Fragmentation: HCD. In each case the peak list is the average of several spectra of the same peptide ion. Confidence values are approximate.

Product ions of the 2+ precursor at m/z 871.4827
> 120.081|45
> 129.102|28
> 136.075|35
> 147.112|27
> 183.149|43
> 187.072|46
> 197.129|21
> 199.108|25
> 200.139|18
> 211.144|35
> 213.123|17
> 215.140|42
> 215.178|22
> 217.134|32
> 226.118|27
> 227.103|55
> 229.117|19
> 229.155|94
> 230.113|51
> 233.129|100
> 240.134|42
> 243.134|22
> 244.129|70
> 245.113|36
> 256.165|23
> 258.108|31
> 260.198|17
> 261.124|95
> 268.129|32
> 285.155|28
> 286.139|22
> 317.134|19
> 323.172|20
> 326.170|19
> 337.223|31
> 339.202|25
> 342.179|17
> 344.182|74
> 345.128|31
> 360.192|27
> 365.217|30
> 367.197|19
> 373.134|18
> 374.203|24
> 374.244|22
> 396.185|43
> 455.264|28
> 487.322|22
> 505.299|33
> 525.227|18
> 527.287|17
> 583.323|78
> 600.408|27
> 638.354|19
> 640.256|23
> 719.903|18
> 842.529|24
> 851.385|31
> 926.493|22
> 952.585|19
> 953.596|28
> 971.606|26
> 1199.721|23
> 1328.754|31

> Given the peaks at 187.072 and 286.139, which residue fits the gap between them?
They sit 99.067 apart, and that matches valine (V) (residue mass 99.068).

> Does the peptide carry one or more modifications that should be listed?
Yes. Present: oxidation on L8.

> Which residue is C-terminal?
The residue is lysine (K).

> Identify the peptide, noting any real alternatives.
1. EGVQEDIL(ox)EILLNLK [99%]

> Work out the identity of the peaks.
147.112 y1, 260.198 y2, 374.244 y3, 487.322 y4, 600.408 y5, 842.529 y7, 971.606 y8, 1199.721 y10, 1328.754 y11, 187.072 b2, 286.139 b3, 129.102 y1-H2O, 953.596 y8-H2O, 719.903 y12-H2O++, 268.129 b3-H2O, 396.185 b4-H2O, 525.227 b5-H2O, 640.256 b6-H2O, 285.155 GVQ internal, 373.134 QED internal

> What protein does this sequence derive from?
DNA-directed RNA polymerase subunit alpha (rpoA, P0A7Z4), residues 72 to 86.

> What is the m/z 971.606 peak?
That's y8 at m/z 971.606, in other words the last 8 residues (LEILLNLK), charge 1+.

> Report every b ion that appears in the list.
b2 and b3.

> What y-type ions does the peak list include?
y1, y2, y3, y4, y5, y7, y8, y10 and y11.